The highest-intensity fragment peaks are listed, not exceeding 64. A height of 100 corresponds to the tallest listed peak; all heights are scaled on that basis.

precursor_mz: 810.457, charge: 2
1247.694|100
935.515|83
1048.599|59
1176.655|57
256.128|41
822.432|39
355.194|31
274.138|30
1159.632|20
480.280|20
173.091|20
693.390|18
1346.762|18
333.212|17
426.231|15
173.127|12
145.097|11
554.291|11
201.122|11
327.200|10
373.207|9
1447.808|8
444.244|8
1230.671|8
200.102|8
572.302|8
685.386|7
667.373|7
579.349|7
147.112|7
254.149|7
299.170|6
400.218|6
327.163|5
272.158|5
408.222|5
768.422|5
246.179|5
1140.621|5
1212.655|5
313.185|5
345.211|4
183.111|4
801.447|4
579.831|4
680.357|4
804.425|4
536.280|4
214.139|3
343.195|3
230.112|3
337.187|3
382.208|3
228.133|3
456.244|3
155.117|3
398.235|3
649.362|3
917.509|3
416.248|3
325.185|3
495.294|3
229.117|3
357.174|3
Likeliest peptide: TATVAQILENVFSVK (very high)
Elemental formula: C73H122N18O23 | Backbone bonds with an ion: 13 of 14 | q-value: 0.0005 | Order not fixed by the main ion series: T1-A2
Fragment ions: a2 = 145.097, y1 = 147.112, b2 = 173.091, int(TV-CO) = 173.127, int(TV-H2O) = 183.111, int(AQ) = 200.102, int(TV) = 201.122, y2 = 246.179, int(ATV-H2O) = 254.149, b3-H2O = 256.128, int(ATV) = 272.158, b3 = 274.138, int(VAQ) = 299.170, int(AQI) = 313.185, y3 = 333.212, int(ATVA) = 343.195, a4 = 345.211, b4-H2O = 355.194, int(LEN) = 357.174, b4 = 373.207, int(TVAQ) = 400.218, a5 = 416.248, b5-H2O = 426.231, b5 = 444.244, int(LENV) = 456.244, y4 = 480.280, b6-H2O = 554.291, b6 = 572.302, y5 = 579.349, y10-H2O 2+ = 579.831, b7-H2O = 667.373, b7 = 685.386, y6 = 693.390, prec-H2O 2+ = 801.447, y7-H2O = 804.425, y7 = 822.432, y8-H2O = 917.509, y8 = 935.515, y9 = 1048.599, b11 = 1140.621, y10-NH3 = 1159.632, y10 = 1176.655, y11-NH3 = 1230.671, y11 = 1247.694, y12 = 1346.762, y13 = 1447.808

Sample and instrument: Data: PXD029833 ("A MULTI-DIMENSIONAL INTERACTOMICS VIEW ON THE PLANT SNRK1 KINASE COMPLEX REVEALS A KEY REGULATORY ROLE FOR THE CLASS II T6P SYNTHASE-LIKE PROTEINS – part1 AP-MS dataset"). Biological source: Arabidopsis thaliana. The digestion used trypsin.